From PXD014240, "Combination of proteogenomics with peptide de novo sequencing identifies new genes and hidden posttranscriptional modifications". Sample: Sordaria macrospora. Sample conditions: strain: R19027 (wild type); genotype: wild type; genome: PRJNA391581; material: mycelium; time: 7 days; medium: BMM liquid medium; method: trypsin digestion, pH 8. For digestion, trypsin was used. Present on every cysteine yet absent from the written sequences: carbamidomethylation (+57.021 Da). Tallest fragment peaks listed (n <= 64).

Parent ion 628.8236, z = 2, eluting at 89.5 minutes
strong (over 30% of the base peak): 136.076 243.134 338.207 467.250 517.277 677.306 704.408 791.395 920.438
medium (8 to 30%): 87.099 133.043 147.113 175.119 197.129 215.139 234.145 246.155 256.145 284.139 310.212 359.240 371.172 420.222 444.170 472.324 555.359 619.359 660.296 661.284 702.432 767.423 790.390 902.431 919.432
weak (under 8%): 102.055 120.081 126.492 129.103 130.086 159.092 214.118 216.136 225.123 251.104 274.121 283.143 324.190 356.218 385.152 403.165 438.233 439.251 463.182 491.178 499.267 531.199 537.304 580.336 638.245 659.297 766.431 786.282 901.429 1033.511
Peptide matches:
#1 (-17.03)-QIIELCPWSK: 99%
Modifications: cyclisation to pyroglutamate on the N-terminus; Molecular formula: C58H89N13O16S; Calculated monoisotopic mass: 1255.6271 Da; Mass error: +4.4 ppm; Bond coverage: 8 of 9; From protein: Glutamine synthetase (SMACR_07837, A0A8S8ZSJ5); Organism: Sordaria macrospora; Order taken from the database: Q1-I2
Explained peaks: imm(E) at 102.055; y1-H2O at 129.103; y1-NH3 at 130.086; imm(C(cam)) at 133.043; y1 at 147.113; imm(W) at 159.092; a2 at 197.129; IE-CO internal at 215.139; y2-H2O at 216.136; b2 at 225.123; y2 at 234.145; IE internal at 243.134; PW-CO internal at 256.145; LC internal at 274.121; PW internal at 284.139; a3 at 310.212; b3 at 338.207; IIE internal at 356.218; LCP internal at 371.172; ELC-H2O internal at 385.152; ELC internal at 403.165; y3 at 420.222; a4 at 439.251; CPW internal at 444.170; b4 at 467.250; y4-H2O at 499.267; y4 at 517.277; CPWS internal at 531.199; b5 at 580.336; y5-H2O at 659.297; y5 at 677.306; y6 at 790.390; y7-H2O at 901.429; y7 at 919.432